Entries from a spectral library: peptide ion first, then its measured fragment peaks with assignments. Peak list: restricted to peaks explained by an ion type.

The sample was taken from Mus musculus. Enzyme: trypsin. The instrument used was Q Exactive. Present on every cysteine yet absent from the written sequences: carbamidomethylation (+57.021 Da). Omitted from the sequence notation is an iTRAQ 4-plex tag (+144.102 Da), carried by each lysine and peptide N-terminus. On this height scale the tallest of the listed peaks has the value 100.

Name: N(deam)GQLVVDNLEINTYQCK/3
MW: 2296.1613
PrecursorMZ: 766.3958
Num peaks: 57
102.055 3 imm E
136.076 19 imm Y
145.108 8 cleaved tag
188.103 3 internal NT-CO
198.087 4 internal NT-H2O
200.139 4 internal NL-CO
202.082 3 internal DN-CO
215.103 7 internal VD
215.139 7 internal LE-CO
216.098 8 internal NT
228.134 8 internal NL
230.077 11 internal DN
237.123 7 internal TY-CO
243.134 5 internal LE
247.108 3 internal TY-H2O
260.136 6 b1
265.118 3 internal TY
291.215 36 y1
292.128 4 internal YQ
317.157 4 b2
329.145 9 internal VDN
343.161 5 internal DNL
357.177 3 internal NLE
361.151 4 internal NTY-H2O
379.160 3 internal NTY
417.222 8 a3
434.218 4 y2-NH3
442.229 3 internal VDNL
445.216 52 b3
451.246 58 y2
530.306 28 a4
540.291 4 b4-H2O
558.301 100 b4
561.295 12 y3-H2O
562.277 34 y3-NH3
579.304 23 y3
629.375 15 a5
639.359 3 b5-H2O
657.369 95 b5
742.368 29 y4
756.438 30 b6
843.416 17 y5
871.465 33 b7
939.446 8 y6-H2O
940.430 12 y6-NH3
957.454 25 y6
967.500 2 b8-H2O
985.507 44 b8
1052.531 3 y7-H2O
1053.519 6 y7-NH3
1070.539 13 y7
1098.591 9 b9
1181.571 3 y8-H2O
1182.563 3 y8-NH3
1199.581 5 y8
1210.610 2 b10-NH3
1227.635 11 b10
Match probability: 99%

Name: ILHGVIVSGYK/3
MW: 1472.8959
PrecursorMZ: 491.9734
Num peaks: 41
110.071 16 imm H
129.102 5 internal GV-CO
136.076 12 imm Y
145.061 2 internal SG
145.108 11 cleaved tag
157.097 2 internal GV
159.113 2 internal VS-CO
185.165 11 internal VI-CO
187.107 2 internal VS
195.088 3 internal HG
213.160 3 internal VI
226.118 2 internal VSG-H2O
230.197 3 a1
244.129 1 internal VSG
251.150 2 internal LH
254.672 63 b3++
258.193 7 b1
274.188 2 y1-NH3
283.182 100 b4++
291.214 64 y1
294.156 3 internal HGV
308.172 4 internal LHG
332.716 40 b5++
343.283 1 a2
371.277 13 b2
389.258 5 b6++
407.240 5 internal LHGV
454.278 27 y2
480.341 7 a3
508.336 12 b3
511.300 43 y3
537.363 2 a4
565.358 53 b4
580.322 5 y4-H2O
598.332 97 y4
636.432 15 a5
664.427 48 b5
679.393 4 y5-H2O
697.400 34 y5
777.508 5 b6
810.484 8 y6
Match probability: 99%

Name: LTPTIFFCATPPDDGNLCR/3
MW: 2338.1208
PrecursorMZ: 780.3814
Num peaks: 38
120.081 100 imm F
133.043 17 imm C(cam)
145.109 42 cleaved tag
171.112 5 internal TP-CO
173.092 5 internal AT
175.119 27 y1
181.097 5 internal TP-H2O
199.108 9 internal TP
213.087 5 internal PD
228.134 4 internal NL
230.198 13 a1
232.075 6 internal CA
258.193 25 b1
294.181 5 internal PTI-H2O
308.106 5 internal FC
312.191 5 internal PTI
318.123 6 y2-NH3
359.241 26 b2
425.166 5 internal PPDD
473.705 13 y8++
522.232 25 y9++
539.332 23 b4-H2O
557.342 31 b4
619.298 57 y5
642.433 14 a5
652.416 24 b5-H2O
670.426 58 b5
734.324 34 y6
789.500 6 a6
817.495 42 b6
832.326 5 y7-NH3
849.352 21 y7
946.405 48 y8
964.563 9 b7
1025.450 5 y9-H2O
1026.438 6 y9-NH3
1043.458 59 y9
1144.500 8 y10
Match probability: 99%